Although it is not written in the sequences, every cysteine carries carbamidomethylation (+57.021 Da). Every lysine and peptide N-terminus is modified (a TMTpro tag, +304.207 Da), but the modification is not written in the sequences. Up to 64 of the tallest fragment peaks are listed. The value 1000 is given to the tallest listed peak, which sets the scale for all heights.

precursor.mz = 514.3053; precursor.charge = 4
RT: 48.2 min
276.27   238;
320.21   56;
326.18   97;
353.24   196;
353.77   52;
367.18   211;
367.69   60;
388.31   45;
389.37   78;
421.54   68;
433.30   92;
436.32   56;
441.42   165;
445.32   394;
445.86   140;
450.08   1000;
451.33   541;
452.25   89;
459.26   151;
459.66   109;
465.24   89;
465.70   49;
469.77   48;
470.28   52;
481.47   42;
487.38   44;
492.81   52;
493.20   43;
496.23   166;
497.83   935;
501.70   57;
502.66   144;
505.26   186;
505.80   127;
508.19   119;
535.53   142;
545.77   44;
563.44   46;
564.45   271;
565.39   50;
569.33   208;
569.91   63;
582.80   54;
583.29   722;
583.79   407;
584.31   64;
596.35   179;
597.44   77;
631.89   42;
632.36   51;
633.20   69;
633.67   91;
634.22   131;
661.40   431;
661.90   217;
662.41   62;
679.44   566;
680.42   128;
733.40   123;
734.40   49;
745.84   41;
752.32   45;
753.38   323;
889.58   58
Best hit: QYHPVVHPLDLK
Est. probability: 0.99
Alternative assignments: none
Modified residues: only the fixed ones
Theoretical neutral mass: 2053.1970 Da
Bond coverage: 8 of 11
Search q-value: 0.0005
Protein match: Kinetochore-associated protein NSL1 homolog (NSL1, Q96IY1)
Protein positions: 150-161
Measured neutral mass: 2053.192 Da
Peak assignments: 564.45 y2, 679.44 y3, 889.58 y5, 445.32 y5^2+, 563.44 y7^2+, 661.40 y9^2+, 441.42 y9^3+, 433.30 b1, 596.35 b2, 733.40 b3, 367.18 b3^2+, 465.24 b5^2+, 583.29 b7^2+, 631.89 b8^2+, 497.83 b10^3+, 535.53 b11^3+ or y11-H2O^3+, 565.39 y2 M+1, 597.44 b2 M+1, 680.42 y3 M+1, 734.40 b3 M+1

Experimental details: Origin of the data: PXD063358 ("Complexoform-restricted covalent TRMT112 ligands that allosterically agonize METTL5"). Sample organism: Homo sapiens. Digestion was done with trypsin. The fragmentation method was CID. Low-resolution MS/MS; allow 0.5 m/z on fragment masses.